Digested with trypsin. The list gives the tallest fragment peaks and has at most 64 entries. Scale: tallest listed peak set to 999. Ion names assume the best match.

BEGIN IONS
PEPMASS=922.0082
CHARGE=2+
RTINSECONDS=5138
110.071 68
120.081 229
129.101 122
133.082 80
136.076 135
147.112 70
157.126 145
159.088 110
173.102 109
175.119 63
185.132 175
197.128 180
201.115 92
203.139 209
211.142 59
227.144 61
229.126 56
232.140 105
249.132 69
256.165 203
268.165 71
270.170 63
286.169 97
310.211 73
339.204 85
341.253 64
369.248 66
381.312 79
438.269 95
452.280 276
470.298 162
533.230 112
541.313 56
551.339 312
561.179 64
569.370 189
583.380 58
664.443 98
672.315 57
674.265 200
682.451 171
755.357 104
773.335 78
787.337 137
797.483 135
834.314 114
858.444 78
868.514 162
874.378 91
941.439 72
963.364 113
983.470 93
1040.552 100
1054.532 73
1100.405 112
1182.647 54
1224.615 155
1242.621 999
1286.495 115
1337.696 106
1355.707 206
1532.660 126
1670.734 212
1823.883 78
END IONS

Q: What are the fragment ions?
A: y2 +LA 203.139; b3 +VGV 256.165; b4 +L 369.248; b5 +T 470.298; b6 +V 569.370; b7 +L 682.451; b8 +D 797.483; b9 +A 868.514; b11 +GD 1040.552; b13 +SD 1242.621; b14 +I 1355.707; y6-H2O 583.380; b7-H2O 664.443; b13-H2O 1224.615; b14-H2O 1337.696; a2 129.101; a4 341.253

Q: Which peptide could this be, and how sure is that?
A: VGVLTVLDAGDSDILTALA
Confidence: near certain, 98%

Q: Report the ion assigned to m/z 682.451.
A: Peak m/z 682.451 -> b7: the first 7 residues (VGVLTVL), charge 1+.

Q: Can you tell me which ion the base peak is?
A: The peak at m/z 1242.621 comes from b13, that is, the first 13 residues (VGVLTVLDAGDSD), charge 1+.